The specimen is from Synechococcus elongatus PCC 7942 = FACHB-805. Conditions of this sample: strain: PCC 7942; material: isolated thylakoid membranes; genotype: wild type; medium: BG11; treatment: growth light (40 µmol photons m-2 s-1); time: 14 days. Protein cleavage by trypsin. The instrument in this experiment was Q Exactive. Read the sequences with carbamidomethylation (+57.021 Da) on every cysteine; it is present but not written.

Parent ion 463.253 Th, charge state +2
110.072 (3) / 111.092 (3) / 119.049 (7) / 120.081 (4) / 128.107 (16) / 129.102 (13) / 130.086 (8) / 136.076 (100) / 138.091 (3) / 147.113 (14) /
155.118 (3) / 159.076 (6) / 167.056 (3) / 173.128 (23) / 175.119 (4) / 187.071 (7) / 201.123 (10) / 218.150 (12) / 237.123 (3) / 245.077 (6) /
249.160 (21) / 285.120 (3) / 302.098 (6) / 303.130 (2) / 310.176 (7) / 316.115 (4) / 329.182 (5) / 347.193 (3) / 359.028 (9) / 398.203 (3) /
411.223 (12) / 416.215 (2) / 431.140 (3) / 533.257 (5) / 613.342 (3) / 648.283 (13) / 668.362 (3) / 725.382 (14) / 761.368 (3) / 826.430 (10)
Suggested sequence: VTGGSITYK
Chance of being right: 99%
Alternatives: none close
Modifications: none | Calculated mass: 924.4916 Da | Cleavages seen: 6 of 8 | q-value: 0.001 | Organism: Synechococcus elongatus | Neutral mass: 924.491 Da | Order not shown by the fragments: G4-I6
Marked peaks: y1 147.113, y2 310.176, y3 411.223, y6 668.362, y7 725.382, y8 826.430, b2 201.123, y1-H2O 129.102, y1-NH3 130.086, a2 173.128, TG internal 159.076, TGGS internal 303.130, immonium Y 136.076